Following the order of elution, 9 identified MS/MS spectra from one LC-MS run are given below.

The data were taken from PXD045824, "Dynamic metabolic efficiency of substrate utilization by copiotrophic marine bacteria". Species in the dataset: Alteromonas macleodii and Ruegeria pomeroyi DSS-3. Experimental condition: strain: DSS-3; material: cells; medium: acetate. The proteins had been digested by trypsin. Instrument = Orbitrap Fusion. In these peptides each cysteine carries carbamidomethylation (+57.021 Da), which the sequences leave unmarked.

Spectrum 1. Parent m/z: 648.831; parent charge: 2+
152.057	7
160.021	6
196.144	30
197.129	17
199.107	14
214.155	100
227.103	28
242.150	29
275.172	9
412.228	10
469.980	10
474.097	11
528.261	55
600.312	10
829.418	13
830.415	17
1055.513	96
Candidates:
* QIPEASASTHAGK (confidence 0.90)
Calculated monoisotopic mass: 1295.6470 Da
Share of listed intensity explained: 79%
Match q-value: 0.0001
From protein: D-3-phosphoglycerate dehydrogenase (serA, Q5LN57)
Taxon: Ruegeria pomeroyi
Observed mass: 1295.647 Da
Order taken from the database: Q1-I2, P3-E4, A5-A7, S8-T9, A11-K13
Peaks accounted for:
152.057	7	n/a
160.021	6	n/a
196.144	30	n/a
197.129	17	n/a
199.107	14	int. PE-28
214.155	100	a2
227.103	28	int. PE
242.150	29	b2
275.172	9	y3
412.228	10	y4
469.980	10	n/a
474.097	11	n/a
528.261	55	y11^2+
600.312	10	y6
829.418	13	y9
830.415	17	n/a
1055.513	96	y11

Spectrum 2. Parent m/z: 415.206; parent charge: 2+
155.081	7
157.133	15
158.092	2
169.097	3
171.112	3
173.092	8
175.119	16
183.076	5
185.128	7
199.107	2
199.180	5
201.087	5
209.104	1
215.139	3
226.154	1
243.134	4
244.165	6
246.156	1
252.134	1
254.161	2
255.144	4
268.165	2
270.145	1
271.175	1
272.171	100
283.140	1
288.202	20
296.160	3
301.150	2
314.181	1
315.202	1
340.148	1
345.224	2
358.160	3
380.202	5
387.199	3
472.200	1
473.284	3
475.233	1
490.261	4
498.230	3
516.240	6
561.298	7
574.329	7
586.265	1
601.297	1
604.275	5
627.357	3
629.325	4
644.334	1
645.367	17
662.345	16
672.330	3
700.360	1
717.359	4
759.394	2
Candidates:
* EALEDPR (confidence 0.99)
Calculated monoisotopic mass: 828.3977 Da
Share of listed intensity explained: 58%
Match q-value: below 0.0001
From protein: Dihydrolipoyllysine-residue succinyltransferase component of 2-oxoglutarate dehydrogenase complex (sucB, Q5LXC8)
Taxon: Ruegeria pomeroyi
Observed mass: 828.397 Da
Order taken from the database: none
Peaks accounted for:
155.081	7	n/a
157.133	15	int. AL-28
158.092	2	y1-17
169.097	3	n/a
171.112	3	n/a
173.092	8	a2
175.119	16	y1
183.076	5	b2-18
185.128	7	int. AL
199.107	2	n/a
199.180	5	n/a
201.087	5	b2
209.104	1	n/a
215.139	3	int. LE-28
226.154	1	n/a
243.134	4	int. LE
244.165	6	n/a
246.156	1	n/a
252.134	1	n/a
254.161	2	y2-18
255.144	4	y2-17
268.165	2	n/a
270.145	1	n/a
271.175	1	n/a
272.171	100	y2
283.140	1	n/a
288.202	20	n/a
296.160	3	b3-18
301.150	2	n/a
314.181	1	n/a
315.202	1	n/a
340.148	1	int. LED-18
345.224	2	n/a
358.160	3	int. LED
380.202	5	n/a
387.199	3	y3
472.200	1	n/a
473.284	3	n/a
475.233	1	n/a
490.261	4	n/a
498.230	3	y4-18
516.240	6	y4
561.298	7	n/a
574.329	7	n/a
586.265	1	n/a
601.297	1	n/a
604.275	5	n/a
627.357	3	n/a
629.325	4	y5
644.334	1	n/a
645.367	17	n/a
662.345	16	n/a
672.330	3	n/a
700.360	1	y6
717.359	4	n/a
759.394	2	n/a
Likely interfering peptide: APTASDLR, charge 2, m/z 415.72; its peaks: b2 169.097, b3 270.145, y2 288.202, y4 490.261, y5 561.298, y6 662.345, y7 759.394

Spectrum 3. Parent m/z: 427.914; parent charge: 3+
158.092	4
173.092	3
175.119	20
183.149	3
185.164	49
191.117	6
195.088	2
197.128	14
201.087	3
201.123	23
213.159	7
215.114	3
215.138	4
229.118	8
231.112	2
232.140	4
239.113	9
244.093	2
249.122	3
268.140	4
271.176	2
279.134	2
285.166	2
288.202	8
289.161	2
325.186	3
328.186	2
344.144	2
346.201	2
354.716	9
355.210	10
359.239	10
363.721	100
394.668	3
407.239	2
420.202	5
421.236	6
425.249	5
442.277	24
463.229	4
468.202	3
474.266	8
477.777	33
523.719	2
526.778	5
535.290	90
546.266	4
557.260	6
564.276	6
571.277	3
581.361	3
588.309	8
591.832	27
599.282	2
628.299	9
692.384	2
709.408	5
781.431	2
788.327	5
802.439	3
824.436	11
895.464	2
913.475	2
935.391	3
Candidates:
* VIDIDQRPIGR (confidence 0.99)
Calculated monoisotopic mass: 1280.7201 Da
Share of listed intensity explained: 71%
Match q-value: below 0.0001
From protein: UvrABC system protein A (uvrA, Q5LRB1)
Taxon: Ruegeria pomeroyi
Observed mass: 1280.720 Da
Order taken from the database: Q6-R7, P8-I9
Peaks accounted for:
158.092	4	y1-17
173.092	3	n/a
175.119	20	y1
183.149	3	n/a
185.164	49	a2
191.117	6	n/a
195.088	2	n/a
197.128	14	n/a
201.087	3	n/a
201.123	23	int. ID-28
213.159	7	b2
215.114	3	y2-17
215.138	4	n/a
229.118	8	int. ID
231.112	2	n/a
232.140	4	y2
239.113	9	n/a
244.093	2	int. DQ
249.122	3	n/a
268.140	4	n/a
271.176	2	n/a
279.134	2	n/a
285.166	2	int. QR
288.202	8	n/a
289.161	2	n/a
325.186	3	n/a
328.186	2	b3
344.144	2	int. DID
346.201	2	n/a
354.716	9	n/a
355.210	10	y6-17^2+
359.239	10	n/a
363.721	100	y6^2+
394.668	3	n/a
407.239	2	n/a
420.202	5	n/a
421.236	6	y7^2+
425.249	5	y4-17
442.277	24	y4
463.229	4	n/a
468.202	3	n/a
474.266	8	n/a
477.777	33	y8^2+
523.719	2	n/a
526.778	5	y9-17^2+
535.290	90	y9^2+
546.266	4	n/a
557.260	6	n/a
564.276	6	n/a
571.277	3	n/a
581.361	3	n/a
588.309	8	n/a
591.832	27	y10^2+
599.282	2	n/a
628.299	9	n/a
692.384	2	n/a
709.408	5	y6-17
781.431	2	n/a
788.327	5	n/a
802.439	3	n/a
824.436	11	y7-17
895.464	2	n/a
913.475	2	n/a
935.391	3	n/a
Likely interfering peptide: EITHTINDALR, charge 3, m/z 428.23; its peaks: y2 288.202, y3 359.239, y4 474.266, y5 588.309, y7 802.439

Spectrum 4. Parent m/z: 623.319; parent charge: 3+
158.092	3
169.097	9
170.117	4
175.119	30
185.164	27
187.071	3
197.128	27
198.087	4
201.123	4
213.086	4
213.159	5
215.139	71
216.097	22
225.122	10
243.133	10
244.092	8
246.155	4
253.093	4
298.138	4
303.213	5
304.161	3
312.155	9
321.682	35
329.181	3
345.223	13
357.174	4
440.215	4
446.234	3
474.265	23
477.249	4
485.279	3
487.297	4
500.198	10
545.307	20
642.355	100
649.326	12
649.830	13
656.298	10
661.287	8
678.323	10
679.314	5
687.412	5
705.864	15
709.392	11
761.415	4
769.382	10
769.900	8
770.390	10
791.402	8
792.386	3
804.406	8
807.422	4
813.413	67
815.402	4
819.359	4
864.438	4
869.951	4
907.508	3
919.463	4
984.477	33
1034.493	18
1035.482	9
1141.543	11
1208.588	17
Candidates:
* EISQLRPTEGDPAEVAR (confidence 0.99)
Calculated monoisotopic mass: 1866.9436 Da
Share of listed intensity explained: 69%
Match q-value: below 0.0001
From protein: AB hydrolase-1 domain-containing protein (SPO0877, Q5LV25)
Taxon: Ruegeria pomeroyi
Observed mass: 1866.935 Da
Order taken from the database: P7-D11
Peaks accounted for:
158.092	3	y1-17
169.097	9	int. PA
170.117	4	n/a
175.119	30	y1
185.164	27	n/a
187.071	3	int. EG
197.128	27	n/a
198.087	4	int. SQ-18
201.123	4	int. IS
213.086	4	int. DP
213.159	5	n/a
215.139	71	a2
216.097	22	int. SQ
225.122	10	b2-18
243.133	10	b2
244.092	8	n/a
246.155	4	y2
253.093	4	n/a
298.138	4	int. PAE
303.213	5	n/a
304.161	3	n/a
312.155	9	b3-18
321.682	35	y6^2+
329.181	3	int. ISQ
345.223	13	y3
357.174	4	n/a
440.215	4	b4-18
446.234	3	n/a
474.265	23	y4
477.249	4	n/a
485.279	3	int. SQLR
487.297	4	n/a
500.198	10	int. PTEGD
545.307	20	y5
642.355	100	y6
649.326	12	y12^2+
649.830	13	y12^2+ iso1
656.298	10	n/a
661.287	8	n/a
678.323	10	n/a
679.314	5	n/a
687.412	5	n/a
705.864	15	y13^2+
709.392	11	b6-18
761.415	4	n/a
769.382	10	n/a
769.900	8	y14^2+
770.390	10	n/a
791.402	8	n/a
792.386	3	n/a
804.406	8	y15-18^2+
807.422	4	n/a
813.413	67	y15^2+
815.402	4	n/a
819.359	4	n/a
864.438	4	n/a
869.951	4	y16^2+
907.508	3	n/a
919.463	4	n/a
984.477	33	n/a
1034.493	18	n/a
1035.482	9	n/a
1141.543	11	y11
1208.588	17	b11-18
Likely interfering peptide: LVDGAISNGCLK, charge 2, m/z 623.83; its peaks: b2 213.159, y4 477.249, y6 678.323, y7 791.402, y9 919.463, y10 1034.493

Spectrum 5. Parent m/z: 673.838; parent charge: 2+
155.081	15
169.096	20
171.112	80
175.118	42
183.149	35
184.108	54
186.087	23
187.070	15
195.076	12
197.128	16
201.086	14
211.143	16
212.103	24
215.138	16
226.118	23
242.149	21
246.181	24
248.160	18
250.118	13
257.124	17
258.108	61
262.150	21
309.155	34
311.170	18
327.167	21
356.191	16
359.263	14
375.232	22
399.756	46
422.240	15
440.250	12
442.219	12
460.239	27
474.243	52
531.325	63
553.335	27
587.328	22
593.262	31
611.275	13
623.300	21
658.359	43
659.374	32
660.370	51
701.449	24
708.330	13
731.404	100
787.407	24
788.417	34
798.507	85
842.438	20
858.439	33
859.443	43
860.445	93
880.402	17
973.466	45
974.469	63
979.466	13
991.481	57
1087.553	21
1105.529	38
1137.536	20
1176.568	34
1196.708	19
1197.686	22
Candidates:
* VAANMEAEGVISR (confidence 0.99)
Calculated monoisotopic mass: 1345.6660 Da
Share of listed intensity explained: 42%
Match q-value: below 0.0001
From protein: Uncharacterized protein (SPO3324, Q5LN88)
Taxon: Ruegeria pomeroyi
Observed mass: 1345.661 Da
Order taken from the database: V1-A2, G9-V10
Peaks accounted for:
155.081	15	n/a
169.096	20	n/a
171.112	80	b2
175.118	42	y1
183.149	35	n/a
184.108	54	n/a
186.087	23	n/a
187.070	15	n/a
195.076	12	n/a
197.128	16	n/a
201.086	14	n/a
211.143	16	n/a
212.103	24	n/a
215.138	16	n/a
226.118	23	n/a
242.149	21	b3
246.181	24	n/a
248.160	18	n/a
250.118	13	n/a
257.124	17	int. AAN
258.108	61	int. AEG
262.150	21	y2
309.155	34	n/a
311.170	18	n/a
327.167	21	n/a
356.191	16	b4
359.263	14	n/a
375.232	22	y3
399.756	46	n/a
422.240	15	n/a
440.250	12	n/a
442.219	12	n/a
460.239	27	n/a
474.243	52	n/a
531.325	63	y5
553.335	27	n/a
587.328	22	n/a
593.262	31	n/a
611.275	13	n/a
623.300	21	n/a
658.359	43	n/a
659.374	32	n/a
660.370	51	y6
701.449	24	n/a
708.330	13	n/a
731.404	100	y7
787.407	24	n/a
788.417	34	n/a
798.507	85	n/a
842.438	20	y8-18
858.439	33	n/a
859.443	43	n/a
860.445	93	y8
880.402	17	n/a
973.466	45	y9-18
974.469	63	y9-17
979.466	13	n/a
991.481	57	y9
1087.553	21	n/a
1105.529	38	y10
1137.536	20	n/a
1176.568	34	y11
1196.708	19	n/a
1197.686	22	n/a

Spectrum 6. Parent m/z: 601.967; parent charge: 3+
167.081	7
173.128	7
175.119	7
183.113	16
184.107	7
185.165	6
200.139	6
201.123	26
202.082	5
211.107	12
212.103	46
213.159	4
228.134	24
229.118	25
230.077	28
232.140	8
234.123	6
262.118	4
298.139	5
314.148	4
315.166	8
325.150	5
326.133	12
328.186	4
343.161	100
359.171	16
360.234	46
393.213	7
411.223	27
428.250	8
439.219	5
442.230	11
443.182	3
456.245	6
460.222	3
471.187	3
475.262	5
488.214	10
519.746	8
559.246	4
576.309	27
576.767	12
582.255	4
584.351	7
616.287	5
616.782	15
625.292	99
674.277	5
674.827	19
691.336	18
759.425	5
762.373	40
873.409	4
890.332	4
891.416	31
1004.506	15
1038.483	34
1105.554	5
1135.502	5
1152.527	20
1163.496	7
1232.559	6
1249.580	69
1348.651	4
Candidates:
* INDIVPNFEADTDKGR (confidence 0.99)
Calculated monoisotopic mass: 1802.8799 Da
Share of listed intensity explained: 87%
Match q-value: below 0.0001
From protein: Alkyl hydroperoxide reductase C (SPO3383, Q5LN29)
Taxon: Ruegeria pomeroyi
Observed mass: 1802.879 Da
Order taken from the database: I1-N2
Peaks accounted for:
167.081	7	n/a
173.128	7	n/a
175.119	7	y1
183.113	16	n/a
184.107	7	int. PN-28
185.165	6	int. IV-28
200.139	6	a2
201.123	26	int. DI-28
202.082	5	int. ND-28
211.107	12	b2-17
212.103	46	int. PN
213.159	4	int. IV
228.134	24	b2
229.118	25	int. DI
230.077	28	int. ND
232.140	8	y2
234.123	6	int. NF-28
262.118	4	int. NF
298.139	5	n/a
314.148	4	n/a
315.166	8	a3
325.150	5	b3-18
326.133	12	b3-17
328.186	4	int. DIV
343.161	100	b3
359.171	16	int. PNF
360.234	46	y3
393.213	7	n/a
411.223	27	n/a
428.250	8	a4
439.219	5	b4-17
442.230	11	int. NDIV
443.182	3	n/a
456.245	6	b4
460.222	3	n/a
471.187	3	n/a
475.262	5	y4
488.214	10	int. PNFE
519.746	8	y9^2+
559.246	4	n/a
576.309	27	y5
576.767	12	y10^2+
582.255	4	n/a
584.351	7	n/a
616.287	5	y11-18^2+
616.782	15	y11-17^2+
625.292	99	y11^2+
674.277	5	int. PNFEAD
674.827	19	y12^2+
691.336	18	y6
759.425	5	n/a
762.373	40	y7
873.409	4	y8-18
890.332	4	n/a
891.416	31	y8
1004.506	15	n/a
1038.483	34	y9
1105.554	5	n/a
1135.502	5	y10-17
1152.527	20	y10
1163.496	7	n/a
1232.559	6	y11-17
1249.580	69	y11
1348.651	4	y12

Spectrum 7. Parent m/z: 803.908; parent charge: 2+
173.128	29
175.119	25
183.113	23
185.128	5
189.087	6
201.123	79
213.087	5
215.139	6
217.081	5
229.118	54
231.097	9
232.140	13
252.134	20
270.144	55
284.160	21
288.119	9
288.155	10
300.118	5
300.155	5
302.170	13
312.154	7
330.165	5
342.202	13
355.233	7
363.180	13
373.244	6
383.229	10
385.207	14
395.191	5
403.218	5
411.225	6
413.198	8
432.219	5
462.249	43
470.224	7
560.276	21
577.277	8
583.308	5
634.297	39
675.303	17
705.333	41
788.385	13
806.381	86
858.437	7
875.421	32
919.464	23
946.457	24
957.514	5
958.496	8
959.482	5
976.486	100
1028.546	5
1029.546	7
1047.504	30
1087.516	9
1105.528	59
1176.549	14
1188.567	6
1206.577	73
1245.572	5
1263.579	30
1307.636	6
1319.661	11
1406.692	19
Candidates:
* VTSLTEGLTAGDVMGR (confidence 0.99)
Calculated monoisotopic mass: 1605.8032 Da
Share of listed intensity explained: 68%
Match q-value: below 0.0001
From protein: Type I secretion system ATPase (SPO3728, Q5LM36)
Taxon: Ruegeria pomeroyi
Observed mass: 1605.801 Da
Order taken from the database: V1-T2
Peaks accounted for:
173.128	29	a2
175.119	25	y1
183.113	23	b2-18
185.128	5	n/a
189.087	6	int. TS
201.123	79	b2
213.087	5	int. TE-18
215.139	6	int. LT
217.081	5	n/a
229.118	54	n/a
231.097	9	int. TE
232.140	13	y2
252.134	20	n/a
270.144	55	b3-18
284.160	21	int. TSL-18
288.119	9	int. TEG
288.155	10	b3
300.118	5	n/a
300.155	5	int. EGL
302.170	13	int. TSL
312.154	7	n/a
330.165	5	n/a
342.202	13	n/a
355.233	7	n/a
363.180	13	y3
373.244	6	n/a
383.229	10	b4-18
385.207	14	n/a
395.191	5	n/a
403.218	5	int. TSLT
411.225	6	n/a
413.198	8	n/a
432.219	5	n/a
462.249	43	y4
470.224	7	n/a
560.276	21	n/a
577.277	8	y5
583.308	5	n/a
634.297	39	y6
675.303	17	n/a
705.333	41	y7
788.385	13	n/a
806.381	86	y8
858.437	7	n/a
875.421	32	n/a
919.464	23	y9
946.457	24	n/a
957.514	5	n/a
958.496	8	n/a
959.482	5	n/a
976.486	100	y10
1028.546	5	n/a
1029.546	7	n/a
1047.504	30	n/a
1087.516	9	y11-18
1105.528	59	y11
1176.549	14	n/a
1188.567	6	y12-18
1206.577	73	y12
1245.572	5	n/a
1263.579	30	n/a
1307.636	6	n/a
1319.661	11	y13
1406.692	19	y14
Likely interfering peptide: DLLSETASLDQQER, charge 2, m/z 802.89; its peaks: b2 229.118, b3 342.202, y3 432.219, y4 560.276, y5 675.303, y6 788.385, y7 875.421, y8 946.457, y9 1047.504, y10 1176.549, y11 1263.579

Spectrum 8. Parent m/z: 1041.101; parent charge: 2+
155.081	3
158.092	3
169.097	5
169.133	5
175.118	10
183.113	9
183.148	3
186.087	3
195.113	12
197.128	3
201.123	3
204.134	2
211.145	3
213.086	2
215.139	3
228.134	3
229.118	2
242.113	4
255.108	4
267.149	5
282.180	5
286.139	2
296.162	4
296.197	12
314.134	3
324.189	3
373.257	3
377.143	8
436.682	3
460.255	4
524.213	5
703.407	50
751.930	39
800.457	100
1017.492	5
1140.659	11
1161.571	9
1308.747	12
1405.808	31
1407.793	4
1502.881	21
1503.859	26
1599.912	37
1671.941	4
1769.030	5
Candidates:
* VTLPAPPPPAPLLEVSEVVR (confidence 0.90)
Calculated monoisotopic mass: 2080.1932 Da
Share of listed intensity explained: 73%
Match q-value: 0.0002
From protein: Peptide/opine/nickel uptake family ABC transporter, ATP-binding protein (SPO0098, Q5LWP9)
Taxon: Ruegeria pomeroyi
Observed mass: 2080.187 Da
Order taken from the database: V1-T2, L3-A5, P9-A10, P11-E17
Peaks accounted for:
155.081	3	n/a
158.092	3	y1-17
169.097	5	int. PA
169.133	5	n/a
175.118	10	y1
183.113	9	b2-18
183.148	3	int. LP-28
186.087	3	n/a
195.113	12	int. PP
197.128	3	int. TL-18
201.123	3	b2
204.134	2	n/a
211.145	3	int. LP
213.086	2	n/a
215.139	3	int. TL
228.134	3	n/a
229.118	2	int. EV
242.113	4	n/a
255.108	4	n/a
267.149	5	n/a
282.180	5	int. LPA
286.139	2	n/a
296.162	4	n/a
296.197	12	b3-18
314.134	3	n/a
324.189	3	n/a
373.257	3	y3
377.143	8	n/a
436.682	3	n/a
460.255	4	int. PAPPP
524.213	5	n/a
703.407	50	y13^2+
751.930	39	y14^2+
800.457	100	y15^2+
1017.492	5	n/a
1140.659	11	y10
1161.571	9	n/a
1308.747	12	y12
1405.808	31	y13
1407.793	4	n/a
1502.881	21	n/a
1503.859	26	n/a
1599.912	37	y15
1671.941	4	n/a
1769.030	5	n/a

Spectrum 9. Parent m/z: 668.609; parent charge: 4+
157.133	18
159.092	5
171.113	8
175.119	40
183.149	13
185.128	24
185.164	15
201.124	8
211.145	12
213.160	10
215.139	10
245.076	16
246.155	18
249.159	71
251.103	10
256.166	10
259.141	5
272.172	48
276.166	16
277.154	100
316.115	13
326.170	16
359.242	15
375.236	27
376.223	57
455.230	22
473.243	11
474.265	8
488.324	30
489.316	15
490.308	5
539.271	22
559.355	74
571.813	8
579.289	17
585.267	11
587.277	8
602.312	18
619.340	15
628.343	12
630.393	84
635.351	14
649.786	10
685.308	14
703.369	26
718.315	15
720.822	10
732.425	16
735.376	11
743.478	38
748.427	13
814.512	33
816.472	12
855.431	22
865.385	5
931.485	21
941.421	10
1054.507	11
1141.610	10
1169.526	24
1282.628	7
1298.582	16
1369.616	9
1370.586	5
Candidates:
* YLVLPMRPEGSEGLDEAALAALVTR (confidence 0.90)
Calculated monoisotopic mass: 2670.4051 Da
Share of listed intensity explained: 56%
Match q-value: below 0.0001
From protein: nitrile hydratase (nthA, Q5LTU8)
Taxon: Ruegeria pomeroyi
Observed mass: 2670.407 Da
Order taken from the database: Y1-L2, L4-A17
Peaks accounted for:
157.133	18	int. AL-28
159.092	5	n/a
171.113	8	int. GL
175.119	40	y1
183.149	13	int. LP-28
185.128	24	int. AL
185.164	15	int. LV-28
201.124	8	int. VT
211.145	12	int. LP
213.160	10	int. LV
215.139	10	n/a
245.076	16	int. DE
246.155	18	n/a
249.159	71	a2
251.103	10	n/a
256.166	10	int. AAL
259.141	5	b2-18
272.172	48	n/a
276.166	16	y2
277.154	100	b2
316.115	13	int. DEA
326.170	16	n/a
359.242	15	n/a
375.236	27	y3
376.223	57	b3
455.230	22	n/a
473.243	11	n/a
474.265	8	n/a
488.324	30	y4
489.316	15	n/a
490.308	5	n/a
539.271	22	n/a
559.355	74	y5
571.813	8	n/a
579.289	17	n/a
585.267	11	n/a
587.277	8	n/a
602.312	18	n/a
619.340	15	n/a
628.343	12	n/a
630.393	84	y6
635.351	14	n/a
649.786	10	n/a
685.308	14	n/a
703.369	26	n/a
718.315	15	n/a
720.822	10	n/a
732.425	16	n/a
735.376	11	n/a
743.478	38	y7
748.427	13	n/a
814.512	33	y8
816.472	12	n/a
855.431	22	n/a
865.385	5	n/a
931.485	21	n/a
941.421	10	n/a
1054.507	11	n/a
1141.610	10	n/a
1169.526	24	n/a
1282.628	7	n/a
1298.582	16	n/a
1369.616	9	n/a
1370.586	5	n/a
Likely interfering peptide: LYDTYGFPLDLTQDALR, charge 3, m/z 667.67; its peaks: y3 359.242, y4 474.265, y6 703.369, y8 931.485